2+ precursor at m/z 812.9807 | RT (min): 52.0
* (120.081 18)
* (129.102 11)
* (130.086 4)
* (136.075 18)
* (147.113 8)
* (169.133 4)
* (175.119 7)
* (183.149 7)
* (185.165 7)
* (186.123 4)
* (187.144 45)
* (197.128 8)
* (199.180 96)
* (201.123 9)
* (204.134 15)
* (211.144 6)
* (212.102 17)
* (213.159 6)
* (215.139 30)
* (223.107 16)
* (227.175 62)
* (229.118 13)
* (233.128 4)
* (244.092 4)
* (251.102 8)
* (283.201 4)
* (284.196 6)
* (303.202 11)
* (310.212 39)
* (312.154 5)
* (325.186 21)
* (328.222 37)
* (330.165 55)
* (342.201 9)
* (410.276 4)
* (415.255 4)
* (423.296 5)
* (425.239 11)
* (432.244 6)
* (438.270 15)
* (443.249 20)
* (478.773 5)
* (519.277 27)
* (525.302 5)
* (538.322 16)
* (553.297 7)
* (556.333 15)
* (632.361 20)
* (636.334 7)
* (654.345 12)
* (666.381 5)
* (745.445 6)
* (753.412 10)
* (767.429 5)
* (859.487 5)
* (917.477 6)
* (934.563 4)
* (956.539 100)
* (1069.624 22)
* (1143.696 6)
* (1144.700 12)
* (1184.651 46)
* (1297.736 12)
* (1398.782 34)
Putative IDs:
1. IITIDLPNILSEVGK	99%
Elemental formula: C74H129N17O23
Calculated monoisotopic mass: 1623.9447 Da
Intensity explained: 83%
Measured neutral mass: 1623.947 Da
Order taken from the database: none
Matched peaks: 956.539 (y9); 199.180 (a2); 227.175 (b2); 330.165 (internal TID); 1184.651 (y11); 187.144 (internal IT-CO); 310.212 (b3-H2O); 328.222 (b3); 1398.782 (y13); 215.139 (internal IT); 519.277 (y5); 1069.624 (y10); 325.186 (internal LPN); 443.249 (internal ITID); 632.361 (y6); 212.102 (internal PN); 538.322 (b5-H2O); 438.270 (internal LPNI); 204.134 (y2); 556.333 (b5); 229.118 (internal ID); 654.345 (internal PNILSE); 1297.736 (y12); 303.202 (y3); 129.102 (y1-H2O); 201.123 (internal LS); 342.201 (internal IDL); 197.128 (internal IT-H2O); 147.113 (y1); 183.149 (internal LP-CO); 432.244 (y4); 745.445 (y7); 211.144 (internal LP); 478.773 (y9++); 312.154 (internal TID-H2O); 859.487 (y8); 423.296 (b4-H2O); 525.302 (internal PNILS); 130.086 (y1-NH3); 186.123 (y2-H2O)

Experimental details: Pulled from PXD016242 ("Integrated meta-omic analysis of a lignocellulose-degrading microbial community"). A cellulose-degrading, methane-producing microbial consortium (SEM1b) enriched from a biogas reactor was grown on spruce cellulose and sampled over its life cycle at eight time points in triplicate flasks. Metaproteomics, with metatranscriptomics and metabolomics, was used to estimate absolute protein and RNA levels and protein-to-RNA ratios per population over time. Sample conditions: organism: SEM1b microbial consortium (Ruminiclostridium thermocellum, Coprothermobacter proteolyticus, Methanothermobacter thermautotrophicus and others); material: cells from culture; medium: spruce cellulose medium; time: 18 h. The proteins had been digested by trypsin. Which instrument and fragmentation? Q Exactive and HCD.